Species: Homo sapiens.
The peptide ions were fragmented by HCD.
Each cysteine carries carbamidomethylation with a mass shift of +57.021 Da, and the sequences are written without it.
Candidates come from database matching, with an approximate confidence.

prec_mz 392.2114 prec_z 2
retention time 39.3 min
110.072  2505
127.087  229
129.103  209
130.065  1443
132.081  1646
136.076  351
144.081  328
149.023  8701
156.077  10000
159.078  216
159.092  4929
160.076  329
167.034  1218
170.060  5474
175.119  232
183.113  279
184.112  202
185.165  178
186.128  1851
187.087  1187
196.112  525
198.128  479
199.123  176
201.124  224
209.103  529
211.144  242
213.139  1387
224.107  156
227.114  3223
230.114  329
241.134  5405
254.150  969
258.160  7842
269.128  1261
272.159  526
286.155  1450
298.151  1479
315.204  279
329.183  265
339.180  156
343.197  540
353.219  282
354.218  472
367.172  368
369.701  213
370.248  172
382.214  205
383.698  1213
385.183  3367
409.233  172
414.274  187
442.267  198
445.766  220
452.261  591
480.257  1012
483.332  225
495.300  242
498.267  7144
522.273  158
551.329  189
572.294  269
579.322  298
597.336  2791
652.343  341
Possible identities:
#1 WVLSAAH (99%)
Molecular formula: C37H54N10O9 | Calculated mass: 782.4075 Da | Precursor error: +0.9 ppm | Explained intensity: 57% | Cleavages seen: 6 of 6 | Order not shown by the fragments: none
Explained peaks: 156.077 = y1, 258.160 = a2, 498.267 = y5, 159.092 = imm W, 385.183 = y4, 227.114 = y2, 597.336 = y6, 110.072 = imm H, 298.151 = y3, 286.155 = b2, 383.698 = precursor-17^2+, 480.257 = y5-18, 254.150 = int(LSA-18), 343.197 = int(LSAA), 209.103 = y2-18, 272.159 = int(LSA), 367.172 = y4-18, 230.114 = int(SAA), 579.322 = y6-18, 183.113 = int(LS-18), 201.124 = int(LS), 159.078 = int(SA)